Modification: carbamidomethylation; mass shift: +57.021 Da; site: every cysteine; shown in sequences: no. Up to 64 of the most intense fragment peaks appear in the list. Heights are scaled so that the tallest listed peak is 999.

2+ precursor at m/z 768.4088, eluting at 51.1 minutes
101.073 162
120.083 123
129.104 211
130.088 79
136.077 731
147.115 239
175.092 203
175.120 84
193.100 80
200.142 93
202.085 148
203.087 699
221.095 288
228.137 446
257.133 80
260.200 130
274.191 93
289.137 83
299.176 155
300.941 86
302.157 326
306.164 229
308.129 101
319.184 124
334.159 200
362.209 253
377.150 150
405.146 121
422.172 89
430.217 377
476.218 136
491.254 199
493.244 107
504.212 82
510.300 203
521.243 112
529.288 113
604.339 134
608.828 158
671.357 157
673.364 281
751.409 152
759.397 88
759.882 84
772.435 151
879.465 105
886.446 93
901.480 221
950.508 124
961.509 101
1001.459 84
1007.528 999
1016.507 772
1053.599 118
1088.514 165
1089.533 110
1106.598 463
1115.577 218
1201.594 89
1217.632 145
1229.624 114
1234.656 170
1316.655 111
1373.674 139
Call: MAVQVGAQFLESQK - 0.99
Mods: none; Chemical formula: C67H110N18O21S; Intensity explained: 49%; Cleavages seen: 11 of 13; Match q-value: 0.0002; Source protein: Alanine dehydrogenase (ald, A0AAW9JKQ8); Measured neutral mass: 1534.803 Da; Residues the ladder does not order: M1-A2, S12-Q13
Fragment assignments:
101.073 162 imm(Q)
120.083 123 imm(F)
129.104 211 y1-H2O
130.088 79 y1-NH3
136.077 731 unassigned
147.115 239 y1
175.092 203 a2
175.120 84 unassigned
193.100 80 unassigned
200.142 93 int(VQ-CO)
202.085 148 unassigned
203.087 699 b2
221.095 288 unassigned
228.137 446 int(VQ)
257.133 80 unassigned
260.200 130 unassigned
274.191 93 unassigned
289.137 83 unassigned
299.176 155 int(AVQ)
300.941 86 unassigned
302.157 326 b3
306.164 229 unassigned
308.129 101 unassigned
319.184 124 unassigned
334.159 200 unassigned
362.209 253 y3
377.150 150 unassigned
405.146 121 unassigned
422.172 89 unassigned
430.217 377 b4
476.218 136 unassigned
491.254 199 y4
493.244 107 unassigned
504.212 82 unassigned
510.300 203 unassigned
521.243 112 unassigned
529.288 113 b5
604.339 134 y5
608.828 158 y11-H2O++
671.357 157 unassigned
673.364 281 unassigned
751.409 152 y6
759.397 88 precursor-H2O++
759.882 84 unassigned
772.435 151 unassigned
879.465 105 y7
886.446 93 unassigned
901.480 221 unassigned
950.508 124 y8
961.509 101 unassigned
1001.459 84 unassigned
1007.528 999 y9
1016.507 772 unassigned
1053.599 118 unassigned
1088.514 165 unassigned
1089.533 110 unassigned
1106.598 463 y10
1115.577 218 unassigned
1201.594 89 unassigned
1217.632 145 y11-NH3
1229.624 114 unassigned
1234.656 170 y11
1316.655 111 unassigned
1373.674 139 unassigned
Likely co-fragmented peptide: YGSNVDEVYSYLK/2 at m/z 768.88, with b2 221.10, y2 260.20, b3 308.13, b4 422.17, y4 510.30, b5 521.24, y5 673.36, y6 772.44, y7 901.48, y8 1016.51, y9 1115.58, y10 1229.62, y11 1316.66, y12 1373.67

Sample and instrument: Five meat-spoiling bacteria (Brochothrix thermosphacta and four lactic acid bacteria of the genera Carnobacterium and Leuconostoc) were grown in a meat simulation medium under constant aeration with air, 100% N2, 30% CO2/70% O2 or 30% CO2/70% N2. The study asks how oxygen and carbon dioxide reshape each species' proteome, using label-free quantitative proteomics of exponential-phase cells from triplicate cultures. Recorded for this sample: material: bacterial cells; medium: meat simulation medium; time: exponential growth phase. Digestion was done with trypsin. Fragmentation: HCD; instrument: Q Exactive HF-X.